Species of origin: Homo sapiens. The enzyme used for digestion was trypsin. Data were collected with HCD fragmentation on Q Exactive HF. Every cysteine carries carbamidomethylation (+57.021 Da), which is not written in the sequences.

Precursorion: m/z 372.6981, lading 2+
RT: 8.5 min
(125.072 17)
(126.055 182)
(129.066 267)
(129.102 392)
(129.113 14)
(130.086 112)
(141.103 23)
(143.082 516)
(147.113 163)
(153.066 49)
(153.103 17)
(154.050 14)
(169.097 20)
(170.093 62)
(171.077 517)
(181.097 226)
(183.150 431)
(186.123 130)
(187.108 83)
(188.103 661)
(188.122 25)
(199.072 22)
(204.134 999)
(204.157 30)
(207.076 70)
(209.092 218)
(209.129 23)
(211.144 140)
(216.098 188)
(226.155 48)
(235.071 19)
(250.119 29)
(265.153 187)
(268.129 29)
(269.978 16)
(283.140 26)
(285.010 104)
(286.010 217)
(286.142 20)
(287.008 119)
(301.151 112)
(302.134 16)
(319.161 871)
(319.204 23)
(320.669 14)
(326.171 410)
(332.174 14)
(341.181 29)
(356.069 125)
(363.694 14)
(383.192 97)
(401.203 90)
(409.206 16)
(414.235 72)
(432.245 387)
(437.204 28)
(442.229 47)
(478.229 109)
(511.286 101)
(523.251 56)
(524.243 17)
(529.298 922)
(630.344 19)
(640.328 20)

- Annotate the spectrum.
  * 129.10 = y1-H2O
* 130.09 = y1-NH3
* 147.11 = y1
* 183.15 = int PI-CO
* 186.12 = y2-H2O
* 187.11 = y2-NH3
* 188.10 = a2
* 199.07 = b2-NH3
* 204.13 = y2
* 211.14 = int PI
* 216.10 = b2
* 265.15 = y5++
* 286.14 = int IDG
* 301.15 = y3-H2O
* 302.13 = y3-NH3
* 319.16 = y3
* 326.17 = int PID
* 363.69 = precursor-H2O++
* 383.19 = int PIDG
* 409.21 = b4-NH3
* 414.24 = y4-H2O
* 432.25 = y4
* 511.29 = y5-H2O
* 523.25 = b5-H2O
* 529.30 = y5
* 630.34 = y6

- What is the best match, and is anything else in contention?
  NTPIDGK
Confidence in the match: 99%

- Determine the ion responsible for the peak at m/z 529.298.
  m/z 529.298, ion y5, the last 5 residues (PIDGK), charge 1+.

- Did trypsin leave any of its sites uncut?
  Zero.

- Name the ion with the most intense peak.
  Ion: y2. m/z: 204.134. Corresponds to the last 2 residues (GK), charge 1+.

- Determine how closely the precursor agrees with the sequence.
  The theoretical value, m/z 372.6980, yields a relative error of +0.4 ppm.